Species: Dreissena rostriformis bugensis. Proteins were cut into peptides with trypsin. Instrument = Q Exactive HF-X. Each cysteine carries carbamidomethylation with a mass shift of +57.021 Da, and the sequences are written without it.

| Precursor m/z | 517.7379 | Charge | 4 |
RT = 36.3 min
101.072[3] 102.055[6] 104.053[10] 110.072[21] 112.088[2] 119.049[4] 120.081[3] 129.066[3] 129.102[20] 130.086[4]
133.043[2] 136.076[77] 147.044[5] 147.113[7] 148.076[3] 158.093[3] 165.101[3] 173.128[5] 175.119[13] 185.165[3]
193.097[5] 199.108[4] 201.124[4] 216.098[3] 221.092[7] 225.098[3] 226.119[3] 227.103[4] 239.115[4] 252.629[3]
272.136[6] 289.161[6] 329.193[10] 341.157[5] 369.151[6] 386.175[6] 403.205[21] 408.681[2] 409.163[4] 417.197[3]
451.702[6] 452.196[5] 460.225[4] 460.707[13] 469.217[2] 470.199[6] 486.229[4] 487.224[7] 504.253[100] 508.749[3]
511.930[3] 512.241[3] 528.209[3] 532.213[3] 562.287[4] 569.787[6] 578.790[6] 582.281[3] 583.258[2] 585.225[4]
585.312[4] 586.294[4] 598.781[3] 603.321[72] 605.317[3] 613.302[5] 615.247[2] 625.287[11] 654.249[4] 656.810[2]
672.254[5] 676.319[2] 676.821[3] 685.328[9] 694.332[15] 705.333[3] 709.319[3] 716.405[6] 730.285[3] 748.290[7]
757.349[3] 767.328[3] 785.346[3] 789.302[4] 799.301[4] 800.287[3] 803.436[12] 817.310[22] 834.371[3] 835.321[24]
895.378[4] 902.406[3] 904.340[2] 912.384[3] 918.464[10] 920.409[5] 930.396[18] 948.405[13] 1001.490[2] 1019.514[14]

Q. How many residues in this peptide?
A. Residues: 19.

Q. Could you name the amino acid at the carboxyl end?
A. That is arginine (R).

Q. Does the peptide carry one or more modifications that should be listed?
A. Modifications to report: none.

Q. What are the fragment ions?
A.
101.072: immonium Q
102.055: immonium E
104.053: immonium M
110.072: immonium H
112.088: immonium R-NH3
136.076: immonium Y
158.093: y1-NH3
165.101: y3^2
175.119: y1
199.108: b2
272.136: y5-H2O^2
329.193: y3
386.175: b7^2
408.681: y8-H2O^2
486.229: y9^2
598.781: y11^2
705.333: y7
785.346: y15^2
834.371: y8

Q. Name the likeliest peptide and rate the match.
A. {"TPHYGSQTPQHEGSMTPGR": "99%"}

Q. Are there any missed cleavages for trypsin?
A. No.

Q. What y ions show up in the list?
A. y1, y3, y7, y8, y9, y11 and y15.